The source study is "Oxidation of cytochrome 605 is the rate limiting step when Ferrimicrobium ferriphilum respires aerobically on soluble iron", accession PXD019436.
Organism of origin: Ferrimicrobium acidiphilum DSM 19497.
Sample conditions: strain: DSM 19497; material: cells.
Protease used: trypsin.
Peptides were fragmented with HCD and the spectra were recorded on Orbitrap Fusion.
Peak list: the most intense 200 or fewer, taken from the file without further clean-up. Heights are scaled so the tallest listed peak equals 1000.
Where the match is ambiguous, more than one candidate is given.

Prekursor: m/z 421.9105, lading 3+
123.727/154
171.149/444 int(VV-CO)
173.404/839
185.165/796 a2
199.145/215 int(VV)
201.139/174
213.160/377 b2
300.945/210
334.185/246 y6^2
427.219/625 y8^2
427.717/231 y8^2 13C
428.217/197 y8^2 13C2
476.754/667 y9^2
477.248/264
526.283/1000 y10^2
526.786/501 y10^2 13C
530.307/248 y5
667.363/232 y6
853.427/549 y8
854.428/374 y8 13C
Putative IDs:
- LVVVADHQVAGR	90%
Chemical formula: C55H94N18O16 | Calculated mass: 1262.7095 Da | Precursor error: +0.1 ppm | Backbone bonds with an ion: 5 of 11 | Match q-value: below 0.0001 | Protein: biotin--[biotin carboxyl-carrier protein] ligase (birA, A0A0D8FXV8) | Position in protein: 34-45 | Taxon: Ferrimicrobium acidiphilum | Observed mass: 1262.710 Da | Order not shown by the fragments: L1-V2, A5-D6, Q8-R12